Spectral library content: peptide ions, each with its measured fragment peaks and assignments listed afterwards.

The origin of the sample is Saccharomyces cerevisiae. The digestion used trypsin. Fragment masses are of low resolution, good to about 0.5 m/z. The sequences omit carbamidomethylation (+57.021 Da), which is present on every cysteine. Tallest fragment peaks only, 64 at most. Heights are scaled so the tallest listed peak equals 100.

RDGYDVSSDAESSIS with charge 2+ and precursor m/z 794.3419
288.20, 13.4 y3-H2O | 321.16, 6.1 | 357.22, 10.3 | 393.21, 11.0 y4
393.24, 7.0 | 442.31, 5.5 | 444.21, 5.2 | 489.24, 7.6
490.22, 5.4 | 492.26, 6.3 b4 | 498.25, 11.9 b9^2+ | 505.24, 5.3
528.29, 5.3 | 533.76, 44.3 b10^2+ | 534.26, 11.3 | 559.29, 5.8
578.25, 5.8 | 584.29, 8.0 | 584.78, 11.1 | 589.78, 6.6
598.29, 74.9 b11^2+ | 598.79, 49.0 | 599.29, 14.1 | 607.28, 28.7 b5
608.29, 17.0 | 619.29, 9.3 | 632.79, 18.6 | 633.30, 28.6
641.80, 21.8 b12^2+ | 642.30, 10.3 | 646.30, 6.1 | 667.30, 100.0
667.80, 44.5 | 668.31, 34.2 | 671.32, 5.6 | 676.31, 84.7
676.81, 42.7 | 685.81, 10.9 | 686.32, 7.8 | 688.40, 6.5 b6-H2O
690.33, 5.7 y7-H2O | 692.82, 5.8 | 699.41, 7.6 | 706.35, 40.3 b6
707.35, 18.2 b6 iso1 | 710.36, 6.9 | 719.35, 6.2 | 723.85, 10.8
724.35, 9.3 | 727.86, 11.3 | 732.85, 46.9 | 733.35, 69.4
733.86, 16.3 | 743.35, 7.0 | 759.35, 5.5 | 776.87, 5.7
785.38, 5.6 precursor-H2O^2+ | 785.88, 17.6 | 796.88, 5.9 | 995.44, 14.1 b9
997.44, 5.2 | 1066.47, 14.3 b10 | 1067.49, 6.5 b10 iso1 | 1176.54, 7.5
Estimated confidence: 0.99

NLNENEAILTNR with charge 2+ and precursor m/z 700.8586
227.19, 8.2 | 228.18, 18.7 b2 | 289.20, 19.3 y2 | 310.17, 8.4
341.15, 12.0 | 343.22, 10.1 | 390.25, 69.8 y3 | 391.26, 9.0 y3 iso1
443.27, 8.0 a4 | 471.19, 8.3 | 471.25, 12.3 b4 | 485.33, 8.0 y4-H2O
487.23, 9.0 | 499.25, 14.1 | 503.33, 100.0 y4 | 504.32, 17.0 y4 iso1
504.34, 28.1 | 541.24, 8.4 | 541.29, 7.7 | 561.30, 9.0
561.31, 9.4 | 567.27, 10.9 b5-H2O | 568.28, 15.5 b5-NH3 | 569.33, 10.1
579.32, 11.1 | 587.33, 25.0 y10^2+ | 587.84, 8.3 | 592.35, 15.7
599.39, 7.3 y5-NH3 | 602.35, 7.4 | 616.41, 83.9 y5 | 617.42, 7.8 y5 iso1
635.36, 7.3 | 639.86, 7.2 | 640.85, 7.7 | 646.26, 8.8
648.87, 14.8 | 648.89, 34.5 | 649.39, 11.8 | 657.35, 9.7
663.31, 7.9 | 673.30, 13.9 | 687.45, 74.1 y6 | 688.45, 11.0 y6 iso1
691.89, 19.6 precursor-H2O^2+ | 692.36, 9.8 | 692.39, 32.9 | 692.89, 37.1
693.04, 9.0 | 698.32, 11.2 | 709.36, 7.8 | 714.34, 19.3 b6
715.35, 13.4 | 718.40, 9.2 | 816.49, 36.1 y7 | 817.48, 21.5 y7 iso1
829.44, 19.2 | 847.38, 10.7 | 886.40, 8.4 | 930.53, 22.8 y8
931.54, 30.4 | 1059.58, 26.0 y9 | 1060.57, 17.7 y9 iso1 | 1173.62, 32.6 y10
Estimated confidence: 0.99

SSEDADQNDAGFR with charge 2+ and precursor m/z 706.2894
286.15, 45.2 b3-H2O | 322.23, 33.7 y2 | 366.22, 15.7 | 395.73, 19.3
404.19, 18.1 y7^2+ | 419.18, 39.2 b4 | 420.18, 16.7 | 431.11, 28.7
450.28, 16.3 | 450.29, 32.5 y4 | 472.21, 16.7 b5-H2O | 491.21, 31.3
492.26, 16.9 | 532.77, 22.5 | 542.22, 19.1 | 546.27, 38.3
552.66, 15.1 | 553.20, 17.5 | 565.30, 23.7 y5 | 566.32, 22.3
575.17, 23.3 | 580.27, 24.1 | 601.78, 23.5 | 602.28, 18.3
605.32, 17.1 b6 | 614.81, 21.9 | 617.79, 19.7 | 619.29, 46.4 y11^2+
620.30, 24.7 | 621.28, 17.7 | 622.28, 29.9 | 628.83, 16.9
633.28, 31.5 | 644.80, 24.5 | 648.86, 25.7 | 656.20, 16.3
662.32, 18.5 y6-NH3 | 663.29, 16.1 | 663.32, 18.7 | 664.32, 15.3
667.73, 15.9 | 670.82, 17.9 | 679.31, 20.9 | 679.36, 63.3 y6
680.35, 22.5 y6 iso1 | 684.32, 15.1 | 688.81, 27.5 | 689.28, 17.3
689.31, 21.9 | 691.33, 27.9 | 693.72, 20.7 | 697.82, 95.5
704.29, 15.9 | 708.33, 28.5 | 733.30, 29.3 b7 | 791.41, 16.3
807.41, 18.5 y7 | 856.41, 15.5 | 922.44, 100.0 y8 | 934.40, 15.5 a9
976.46, 28.9 y9-NH3 | 993.48, 26.7 y9 | 995.48, 22.7 | 1109.50, 17.1
Estimated confidence: 0.99